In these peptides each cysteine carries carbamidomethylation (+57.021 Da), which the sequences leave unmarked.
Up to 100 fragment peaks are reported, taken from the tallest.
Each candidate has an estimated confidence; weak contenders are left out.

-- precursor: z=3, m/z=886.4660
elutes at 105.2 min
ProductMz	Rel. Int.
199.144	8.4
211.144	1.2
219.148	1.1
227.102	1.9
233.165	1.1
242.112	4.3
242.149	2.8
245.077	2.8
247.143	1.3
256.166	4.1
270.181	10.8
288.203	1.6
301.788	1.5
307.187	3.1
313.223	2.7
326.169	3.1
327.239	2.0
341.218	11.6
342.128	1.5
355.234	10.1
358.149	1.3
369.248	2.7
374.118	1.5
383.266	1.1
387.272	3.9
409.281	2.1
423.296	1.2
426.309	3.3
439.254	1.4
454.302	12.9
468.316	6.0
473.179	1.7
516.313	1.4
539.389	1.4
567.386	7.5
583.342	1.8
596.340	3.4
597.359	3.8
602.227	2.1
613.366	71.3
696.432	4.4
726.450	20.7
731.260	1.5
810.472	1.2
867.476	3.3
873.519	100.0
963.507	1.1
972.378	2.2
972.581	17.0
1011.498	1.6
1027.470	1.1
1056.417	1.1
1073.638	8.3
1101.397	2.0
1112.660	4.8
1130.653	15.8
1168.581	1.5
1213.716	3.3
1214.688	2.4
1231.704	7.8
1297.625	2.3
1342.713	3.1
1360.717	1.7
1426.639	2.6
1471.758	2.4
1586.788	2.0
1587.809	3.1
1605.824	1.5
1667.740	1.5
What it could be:
  VVAALLENGWDEETGTVFIPEVLR (99%)
PTMs: none
Elemental formula: C121H189N29O38
Matched intensity: 83%
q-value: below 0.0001
Species: Sordaria macrospora
Measured neutral mass: 2656.376 Da
Assigned peaks:
b2	199.14
IP internal	211.14
VF-CO internal	219.15
PE internal	227.10
VAA internal	242.15
DE internal	245.08
VF internal	247.14
AAL internal	256.17
b3	270.18
y2	288.20
y5++	307.19
a4	313.22
PEV internal	326.17
b4	341.22
VAAL internal	355.23
NGW internal	358.15
AALL internal	369.25
DEE internal	374.12
y3	387.27
a5	426.31
IPEV internal	439.25
b5	454.30
NGWD internal	473.18
y4	516.31
a6	539.39
b6	567.39
y5-NH3	596.34
y5	613.37
b7	696.43
y6	726.45
b8	810.47
y7	873.52
y8	972.58
y9	1073.64
y10	1130.65
y11-NH3	1214.69
y11	1231.70

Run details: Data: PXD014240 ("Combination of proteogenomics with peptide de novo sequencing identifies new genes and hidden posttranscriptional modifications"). The sample originates from Sordaria macrospora. Enzyme: trypsin.